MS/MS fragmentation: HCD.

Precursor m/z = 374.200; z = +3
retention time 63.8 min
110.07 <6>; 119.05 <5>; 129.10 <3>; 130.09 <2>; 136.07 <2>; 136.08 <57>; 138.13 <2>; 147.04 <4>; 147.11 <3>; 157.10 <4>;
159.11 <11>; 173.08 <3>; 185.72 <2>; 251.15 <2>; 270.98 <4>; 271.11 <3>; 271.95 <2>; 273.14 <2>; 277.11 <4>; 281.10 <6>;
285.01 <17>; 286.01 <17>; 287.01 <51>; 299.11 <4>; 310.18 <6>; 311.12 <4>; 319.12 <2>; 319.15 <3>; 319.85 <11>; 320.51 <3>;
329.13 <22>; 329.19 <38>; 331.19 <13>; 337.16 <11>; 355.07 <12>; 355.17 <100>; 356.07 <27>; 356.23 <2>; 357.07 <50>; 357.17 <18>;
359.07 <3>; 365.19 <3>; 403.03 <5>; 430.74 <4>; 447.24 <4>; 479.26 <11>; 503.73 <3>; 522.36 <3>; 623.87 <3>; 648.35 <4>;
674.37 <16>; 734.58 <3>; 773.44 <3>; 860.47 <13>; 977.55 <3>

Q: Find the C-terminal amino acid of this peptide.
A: It is lysine (K).

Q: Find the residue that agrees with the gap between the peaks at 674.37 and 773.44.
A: The interval measures 99.07 and matches valine (V), residue mass 99.07.

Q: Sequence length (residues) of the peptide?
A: Its length is 9 residues.

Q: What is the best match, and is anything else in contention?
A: YPSVNIHYK
ID confidence: 99%

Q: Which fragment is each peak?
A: 110.07 [immonium H], 129.10 [y(1)-H2O], 130.09 [y(1)-NH3], 136.08 [immonium Y], 147.11 [y(1)], 310.18 [y(2)], 319.85 [y(8)+++], 365.19 [internal NIH], 430.74 [y(7)++], 447.24 [y(3)], 479.26 [y(8)++], 648.35 [internal PSVNIH], 674.37 [y(5)], 773.44 [y(6)], 860.47 [y(7)]